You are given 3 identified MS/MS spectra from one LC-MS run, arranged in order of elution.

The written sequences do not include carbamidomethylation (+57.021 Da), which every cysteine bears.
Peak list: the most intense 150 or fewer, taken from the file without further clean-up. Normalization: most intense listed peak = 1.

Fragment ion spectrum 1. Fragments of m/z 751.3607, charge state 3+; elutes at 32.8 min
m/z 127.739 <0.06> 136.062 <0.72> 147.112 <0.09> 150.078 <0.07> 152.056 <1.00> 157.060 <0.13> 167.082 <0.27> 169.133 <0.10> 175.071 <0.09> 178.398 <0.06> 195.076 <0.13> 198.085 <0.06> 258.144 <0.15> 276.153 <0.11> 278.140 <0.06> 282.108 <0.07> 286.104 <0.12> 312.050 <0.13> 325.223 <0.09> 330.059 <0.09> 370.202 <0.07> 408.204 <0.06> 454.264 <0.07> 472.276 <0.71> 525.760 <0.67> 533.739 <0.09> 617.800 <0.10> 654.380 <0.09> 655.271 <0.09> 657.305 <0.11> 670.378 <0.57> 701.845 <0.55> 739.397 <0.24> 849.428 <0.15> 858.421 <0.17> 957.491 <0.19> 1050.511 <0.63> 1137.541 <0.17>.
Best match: SSEPVKETVQTTQS(+79.97)PTPVEK [0.85]
Theoretical neutral mass: 2251.0621 Da
Backbone bonds with an ion: 8 of 19
Taxon: Homo sapiens
Explained peaks: 472.276 is y4, 670.378 is y6, 739.397 is y7-H3PO4, 957.491 is b9, 858.421 is b8, 258.144 is y2-H2O, 157.060 is b2-H2O, 286.104 is b3-H2O, 276.153 is y2, 654.380 is int. PVKETV, 175.071 is b2, 325.223 is int. PVK, 533.739 is y9++, 147.112 is y1, 454.264 is y4-H2O, 370.202 is y7-H3PO4++

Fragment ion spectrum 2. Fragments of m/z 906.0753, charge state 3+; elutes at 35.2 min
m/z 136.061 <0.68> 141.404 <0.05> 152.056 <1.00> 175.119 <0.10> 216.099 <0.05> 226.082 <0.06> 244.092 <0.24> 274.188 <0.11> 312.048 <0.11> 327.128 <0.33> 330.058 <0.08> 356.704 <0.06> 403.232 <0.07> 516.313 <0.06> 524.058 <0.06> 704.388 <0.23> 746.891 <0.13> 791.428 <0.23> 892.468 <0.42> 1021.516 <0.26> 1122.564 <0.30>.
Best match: NETVSSNSSNNTGNSTTETSSTLEVR [0.90]
Theoretical neutral mass: 2715.2067 Da
Backbone bonds with an ion: 10 of 25
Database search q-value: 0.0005
Taxon: Homo sapiens
Explained peaks: 892.468 is y8, 327.128 is b3-H2O, 1122.564 is y10, 1021.516 is y9, 244.092 is b2, 791.428 is y7, 704.388 is y6, 274.188 is y2, 175.119 is y1, 403.232 is y3, 516.313 is y4, 226.082 is b2-H2O, 216.099 is a2

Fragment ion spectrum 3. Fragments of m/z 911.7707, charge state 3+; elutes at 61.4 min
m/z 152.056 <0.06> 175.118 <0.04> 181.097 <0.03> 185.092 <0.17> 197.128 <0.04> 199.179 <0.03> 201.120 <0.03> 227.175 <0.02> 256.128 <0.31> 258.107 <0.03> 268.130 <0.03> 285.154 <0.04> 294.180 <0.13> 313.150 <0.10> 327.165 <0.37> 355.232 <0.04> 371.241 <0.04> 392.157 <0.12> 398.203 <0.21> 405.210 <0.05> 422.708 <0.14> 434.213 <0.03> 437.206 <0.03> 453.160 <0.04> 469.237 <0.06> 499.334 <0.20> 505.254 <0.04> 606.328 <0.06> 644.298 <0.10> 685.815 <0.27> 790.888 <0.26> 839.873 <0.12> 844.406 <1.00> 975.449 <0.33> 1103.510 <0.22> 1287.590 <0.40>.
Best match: LLQETELVEPLT(+79.97)PSGAMPNQAQMR [0.90]
Theoretical neutral mass: 2732.2915 Da
Backbone bonds with an ion: 10 of 23
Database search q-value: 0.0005
Taxon: Homo sapiens
Explained peaks: 844.406 is y7, 1287.590 is y12, 975.449 is y8, 685.815 is y13-H3PO4++, 790.888 is y15-H3PO4++, 1103.510 is y10, 185.092 is int. PS, 422.708 is y7++, 392.157 is int. PLT(+79.97), 839.873 is y15++, 313.150 is int. PSGA, 644.298 is y12++, 355.232 is b3, 175.118 is y1, 505.254 is y4, 199.179 is a2, 258.107 is int. QE, 434.213 is y3, 227.175 is b2

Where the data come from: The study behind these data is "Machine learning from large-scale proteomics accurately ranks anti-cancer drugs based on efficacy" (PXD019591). The sample originates from Homo sapiens. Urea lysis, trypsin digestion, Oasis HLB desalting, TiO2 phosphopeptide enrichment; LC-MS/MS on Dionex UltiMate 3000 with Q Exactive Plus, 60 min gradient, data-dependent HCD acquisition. Protease used: trypsin. Note that the instrument was Q Exactive Plus.